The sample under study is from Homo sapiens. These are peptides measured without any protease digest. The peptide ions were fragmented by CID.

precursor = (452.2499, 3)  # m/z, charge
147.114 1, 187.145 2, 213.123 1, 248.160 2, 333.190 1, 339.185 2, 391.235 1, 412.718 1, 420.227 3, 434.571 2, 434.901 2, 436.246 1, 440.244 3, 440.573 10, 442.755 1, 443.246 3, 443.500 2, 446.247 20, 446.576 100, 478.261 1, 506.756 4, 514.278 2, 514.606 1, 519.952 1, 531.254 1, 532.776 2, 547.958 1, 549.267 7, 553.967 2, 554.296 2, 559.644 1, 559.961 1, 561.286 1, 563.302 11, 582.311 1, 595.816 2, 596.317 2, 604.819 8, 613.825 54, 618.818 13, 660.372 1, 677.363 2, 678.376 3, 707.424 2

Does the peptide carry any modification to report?
Nope.

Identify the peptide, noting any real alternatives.
* KTLSTFKESWK (confident)

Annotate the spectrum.
446.576 → precursor-NH3^3+
613.825 → y10^2+
446.247 → precursor-H2O^3+
563.302 → y9^2+
604.819 → b10^2+
549.267 → y4
506.756 → y8^2+
420.227 → y3
678.376 → b6
677.363 → y5
596.317 → b10-H2O^2+ isotope
554.296 → y9-H2O^2+
339.185 → y5^2+
595.816 → b10-H2O^2+
531.254 → y4-H2O
412.718 → y6^2+
213.123 → b2-NH3
333.190 → y2
147.114 → y1
660.372 → b6-H2O